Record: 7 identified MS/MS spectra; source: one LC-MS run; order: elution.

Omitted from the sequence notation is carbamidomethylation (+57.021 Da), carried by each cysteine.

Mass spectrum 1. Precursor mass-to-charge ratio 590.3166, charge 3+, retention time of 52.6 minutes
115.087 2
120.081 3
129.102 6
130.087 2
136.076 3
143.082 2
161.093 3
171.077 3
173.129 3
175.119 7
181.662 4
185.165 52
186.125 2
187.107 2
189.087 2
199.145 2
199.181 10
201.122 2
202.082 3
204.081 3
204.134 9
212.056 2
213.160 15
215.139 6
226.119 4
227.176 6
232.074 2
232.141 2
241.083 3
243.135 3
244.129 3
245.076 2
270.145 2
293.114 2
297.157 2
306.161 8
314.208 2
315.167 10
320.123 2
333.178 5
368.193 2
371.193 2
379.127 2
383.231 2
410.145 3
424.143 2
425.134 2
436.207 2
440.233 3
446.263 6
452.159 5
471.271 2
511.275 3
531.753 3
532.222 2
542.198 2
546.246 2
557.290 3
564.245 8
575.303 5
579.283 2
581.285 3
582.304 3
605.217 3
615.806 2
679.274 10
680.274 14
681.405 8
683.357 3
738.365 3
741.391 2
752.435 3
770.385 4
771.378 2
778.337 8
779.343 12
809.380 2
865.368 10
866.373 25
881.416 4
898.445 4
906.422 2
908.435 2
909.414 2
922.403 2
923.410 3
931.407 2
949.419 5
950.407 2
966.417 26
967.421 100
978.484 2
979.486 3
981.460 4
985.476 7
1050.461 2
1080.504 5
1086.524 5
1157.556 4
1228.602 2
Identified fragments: a2 at 199.181 | y11 at 985.476 | y1 at 175.119 | b2 at 227.176 | y7-H2O++ at 333.178 | y12 at 1086.524 | y13 at 1157.556 | y10 at 898.445 | y10-NH3 at 881.416 | y8 at 770.385 | y7 at 683.357 | y5 at 511.275 | y4 at 440.233 | y6 at 582.304 | y14 at 1228.602 | y13++ at 579.283 | y2 at 232.141
Candidates: {"LIATAAAATSGASTAAHAGR": 0.90}
Calculated mass: 1767.9228 Da

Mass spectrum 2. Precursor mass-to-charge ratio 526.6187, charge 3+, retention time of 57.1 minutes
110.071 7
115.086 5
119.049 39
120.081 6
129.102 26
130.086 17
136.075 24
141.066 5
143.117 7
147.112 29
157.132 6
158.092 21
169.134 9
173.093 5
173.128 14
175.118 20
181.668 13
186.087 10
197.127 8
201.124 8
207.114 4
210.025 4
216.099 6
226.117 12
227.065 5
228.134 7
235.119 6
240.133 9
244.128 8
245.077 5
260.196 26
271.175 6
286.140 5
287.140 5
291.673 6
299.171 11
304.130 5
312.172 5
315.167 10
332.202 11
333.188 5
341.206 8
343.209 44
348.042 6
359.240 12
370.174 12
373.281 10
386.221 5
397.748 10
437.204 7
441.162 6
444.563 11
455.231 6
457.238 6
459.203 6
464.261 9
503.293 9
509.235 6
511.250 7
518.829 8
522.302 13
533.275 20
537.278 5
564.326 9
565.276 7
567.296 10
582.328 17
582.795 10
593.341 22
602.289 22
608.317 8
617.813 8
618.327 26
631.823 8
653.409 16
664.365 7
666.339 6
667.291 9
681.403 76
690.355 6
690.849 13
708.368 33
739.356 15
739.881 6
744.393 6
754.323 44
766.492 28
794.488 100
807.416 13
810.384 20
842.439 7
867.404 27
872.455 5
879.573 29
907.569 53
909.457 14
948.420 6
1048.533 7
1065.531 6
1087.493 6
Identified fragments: y3 at 343.209 | b14++ at 618.327 | y6 at 602.289 | y1-NH3 at 158.092 | y1 at 175.118 | y8 at 810.384 | y11++ at 533.275 | y7 at 739.356 | y9 at 909.457 | y7++ at 370.174 | b3-H2O at 226.117 | b3 at 244.128 | imm(H) at 110.071 | y11-NH3 at 1048.533 | y9++ at 455.231 | y11 at 1065.531 | a2 at 115.086
Candidates: {"AATVGIGVVAHGSDPAR": 0.99}
Calculated mass: 1576.8322 Da
Probably co-isolated: RQPVTVLLK [z=2] - y1 at 147.112 | y2 at 260.196 | y3 at 373.281 | b6 at 681.403 | b7 at 794.488 | b8 at 907.569

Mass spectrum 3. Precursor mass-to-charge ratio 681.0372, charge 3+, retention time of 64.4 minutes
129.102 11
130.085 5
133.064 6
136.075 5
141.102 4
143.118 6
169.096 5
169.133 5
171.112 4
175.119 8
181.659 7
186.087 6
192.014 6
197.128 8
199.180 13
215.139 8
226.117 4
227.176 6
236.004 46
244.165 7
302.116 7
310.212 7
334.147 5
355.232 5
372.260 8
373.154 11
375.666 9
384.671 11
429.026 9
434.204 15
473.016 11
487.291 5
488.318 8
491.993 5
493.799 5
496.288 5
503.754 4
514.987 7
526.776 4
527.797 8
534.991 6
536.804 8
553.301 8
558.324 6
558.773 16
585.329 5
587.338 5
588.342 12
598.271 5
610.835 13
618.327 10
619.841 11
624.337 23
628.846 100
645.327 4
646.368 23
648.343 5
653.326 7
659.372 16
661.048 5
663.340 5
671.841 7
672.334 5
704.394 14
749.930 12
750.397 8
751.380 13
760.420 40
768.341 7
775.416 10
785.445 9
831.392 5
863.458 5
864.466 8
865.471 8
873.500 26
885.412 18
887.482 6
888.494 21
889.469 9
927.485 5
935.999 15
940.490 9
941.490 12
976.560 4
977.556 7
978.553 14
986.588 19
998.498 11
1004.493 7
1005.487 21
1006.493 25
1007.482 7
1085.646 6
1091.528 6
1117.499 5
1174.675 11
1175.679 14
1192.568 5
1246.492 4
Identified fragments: y7 at 760.420 | y8 at 873.500 | y18+++ at 624.337 | y9 at 986.588 | y6 at 659.372 | y18++ at 935.999 | y14++ at 749.930 | y1-H2O at 129.102 | y15++ at 785.445 | y3 at 372.260 | y2 at 244.165 | a2 at 143.118 | y5 at 558.324 | y17++ at 887.482 | y10 at 1085.646 | y3-NH3 at 355.232 | y4 at 487.291 | y9++ at 493.799 | y1-NH3 at 130.085 | y18-NH3++ at 927.485 | b2 at 171.112
Candidates: {"VAPGM[Oxidation]APQSTVLLTTADKPK": 0.99}
Calculated mass: 2040.0925 Da

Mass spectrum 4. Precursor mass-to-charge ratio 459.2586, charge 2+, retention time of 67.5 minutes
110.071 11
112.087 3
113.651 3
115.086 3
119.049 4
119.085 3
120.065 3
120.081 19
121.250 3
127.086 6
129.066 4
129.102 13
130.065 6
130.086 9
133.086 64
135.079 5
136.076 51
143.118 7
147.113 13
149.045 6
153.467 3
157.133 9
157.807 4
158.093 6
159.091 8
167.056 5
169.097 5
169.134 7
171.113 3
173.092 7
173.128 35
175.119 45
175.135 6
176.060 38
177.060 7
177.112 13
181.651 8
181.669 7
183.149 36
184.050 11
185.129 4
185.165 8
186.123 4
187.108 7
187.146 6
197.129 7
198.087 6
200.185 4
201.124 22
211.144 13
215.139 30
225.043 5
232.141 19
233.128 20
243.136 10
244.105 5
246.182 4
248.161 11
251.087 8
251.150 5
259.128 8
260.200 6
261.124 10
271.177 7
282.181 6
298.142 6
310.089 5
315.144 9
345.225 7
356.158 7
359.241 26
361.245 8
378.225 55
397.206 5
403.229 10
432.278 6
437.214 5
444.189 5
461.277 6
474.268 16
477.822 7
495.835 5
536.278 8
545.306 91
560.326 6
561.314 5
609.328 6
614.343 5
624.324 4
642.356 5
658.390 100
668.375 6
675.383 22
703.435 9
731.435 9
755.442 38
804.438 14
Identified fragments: a2 at 215.139 | y6 at 675.383 | y1 at 147.113 | y1-H2O at 129.102 | y2 at 248.161 | b2 at 243.136 | y1-NH3 at 130.086 | imm(W) at 159.091 | y3 at 361.245 | y4 at 432.278
Candidates: {"LEGWAITK": 0.90}
Calculated mass: 916.5018 Da
Probably co-isolated: YPLADALR [z=2] - y1 at 175.119 | b2 at 261.124 | y3 at 359.241 | y4 at 474.268 | y5 at 545.306 | y6 at 658.390 | y7 at 755.442

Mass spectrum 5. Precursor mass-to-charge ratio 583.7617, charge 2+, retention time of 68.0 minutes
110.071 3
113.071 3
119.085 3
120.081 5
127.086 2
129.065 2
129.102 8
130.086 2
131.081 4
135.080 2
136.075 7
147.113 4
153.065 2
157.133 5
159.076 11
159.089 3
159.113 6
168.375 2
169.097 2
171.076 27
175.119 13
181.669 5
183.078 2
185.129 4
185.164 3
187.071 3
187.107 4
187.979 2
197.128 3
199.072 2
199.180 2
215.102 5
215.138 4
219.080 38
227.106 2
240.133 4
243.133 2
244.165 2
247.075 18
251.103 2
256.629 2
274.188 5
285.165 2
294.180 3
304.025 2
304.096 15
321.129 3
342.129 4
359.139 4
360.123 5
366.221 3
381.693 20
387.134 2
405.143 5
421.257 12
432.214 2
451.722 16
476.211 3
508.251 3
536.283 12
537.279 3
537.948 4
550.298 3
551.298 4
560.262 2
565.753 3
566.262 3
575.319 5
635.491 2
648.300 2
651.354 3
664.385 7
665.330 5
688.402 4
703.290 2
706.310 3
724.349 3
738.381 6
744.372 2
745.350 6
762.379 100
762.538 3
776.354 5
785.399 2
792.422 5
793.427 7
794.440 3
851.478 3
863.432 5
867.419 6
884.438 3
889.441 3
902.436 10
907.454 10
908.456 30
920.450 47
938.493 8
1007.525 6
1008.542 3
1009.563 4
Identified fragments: y6 at 762.379 | y8 at 920.450 | a2 at 219.080 | y6++ at 381.693 | b2 at 247.075 | y8-H2O++ at 451.722 | b3 at 304.096 | y1 at 175.119 | y4 at 536.283 | y3 at 421.257 | int(GT) at 159.076 | y8-H2O at 902.436 | y6-NH3 at 745.350 | y2 at 274.188 | y5 at 665.330 | imm(F) at 120.081 | y7 at 863.432 | b4 at 405.143 | int(GT-CO) at 131.081 | int(PED) at 342.129 | b4-H2O at 387.134 | y7++ at 432.214 | y6-H2O at 744.372 | y5-NH3 at 648.300
Candidates: {"DMGTPEDFVR": 0.99}
Calculated mass: 1165.5074 Da

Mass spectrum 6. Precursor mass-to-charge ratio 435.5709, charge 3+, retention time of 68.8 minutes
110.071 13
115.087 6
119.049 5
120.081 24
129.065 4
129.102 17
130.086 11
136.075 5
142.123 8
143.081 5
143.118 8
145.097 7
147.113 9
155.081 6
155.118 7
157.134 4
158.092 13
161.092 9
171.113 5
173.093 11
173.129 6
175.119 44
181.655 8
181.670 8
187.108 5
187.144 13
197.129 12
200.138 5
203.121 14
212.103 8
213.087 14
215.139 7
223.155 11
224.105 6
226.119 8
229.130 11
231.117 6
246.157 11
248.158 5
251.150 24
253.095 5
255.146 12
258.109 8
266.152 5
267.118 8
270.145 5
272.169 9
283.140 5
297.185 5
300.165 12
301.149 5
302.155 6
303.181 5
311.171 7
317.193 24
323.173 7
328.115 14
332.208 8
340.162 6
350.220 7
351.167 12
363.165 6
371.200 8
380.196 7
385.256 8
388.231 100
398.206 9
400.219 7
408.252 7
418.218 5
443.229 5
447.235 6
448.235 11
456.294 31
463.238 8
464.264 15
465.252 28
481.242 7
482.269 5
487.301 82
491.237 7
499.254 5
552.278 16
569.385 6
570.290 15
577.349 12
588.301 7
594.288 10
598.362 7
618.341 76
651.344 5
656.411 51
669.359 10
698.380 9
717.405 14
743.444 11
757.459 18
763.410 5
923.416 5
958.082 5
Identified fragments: y4 at 388.231 | y5 at 487.301 | y6 at 618.341 | y1 at 175.119 | y3 at 317.193 | b7-H2O at 570.290 | y7 at 717.405 | y1-NH3 at 158.092 | y3-NH3 at 300.165 | y2-NH3 at 229.130 | y2 at 246.157 | b8-H2O at 669.359 | b5-H2O at 398.206 | a2 at 161.092 | y4-NH3 at 371.200 | b7 at 588.301 | int(AVM) at 302.155 | b6-H2O at 499.254 | b3-H2O at 270.145 | int(GATA) at 301.149
Candidates: {"TSVGATAVMVAAAR": 0.99}
Calculated mass: 1303.6918 Da
Probably co-isolated: LTSIALPR [z=2] - b2 at 215.139 | y3 at 385.256 | y4 at 456.294 | y6 at 656.411 | y7 at 757.459

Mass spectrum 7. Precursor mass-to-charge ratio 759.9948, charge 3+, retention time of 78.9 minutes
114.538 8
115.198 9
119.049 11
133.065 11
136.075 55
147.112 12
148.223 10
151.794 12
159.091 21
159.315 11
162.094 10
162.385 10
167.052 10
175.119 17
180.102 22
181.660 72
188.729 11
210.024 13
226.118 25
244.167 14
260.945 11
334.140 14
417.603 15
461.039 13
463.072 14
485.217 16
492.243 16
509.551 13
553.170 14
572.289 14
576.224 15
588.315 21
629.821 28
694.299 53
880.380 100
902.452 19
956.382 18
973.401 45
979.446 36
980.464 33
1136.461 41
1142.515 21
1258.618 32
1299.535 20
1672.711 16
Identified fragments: y7 at 880.380 | imm(Y) at 136.075 | y6 at 694.299 | b9 at 973.401 | b10 at 1136.461 | y8 at 979.446 | imm(W) at 159.091 | y9 at 1142.515 | b11 at 1299.535 | b9-NH3 at 956.382 | y1 at 175.119 | y4 at 492.243
Candidates: {"RDPDGPYGDYYVWSDTSER": 0.90}
Calculated mass: 2276.9611 Da

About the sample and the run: Organism of origin: Mycobacterium tuberculosis H37Rv. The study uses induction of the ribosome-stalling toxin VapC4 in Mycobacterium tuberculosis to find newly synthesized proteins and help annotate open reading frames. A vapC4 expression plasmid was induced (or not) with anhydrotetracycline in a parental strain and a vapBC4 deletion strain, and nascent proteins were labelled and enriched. Proteins were digested with trypsin. Recorded on Orbitrap Eclipse.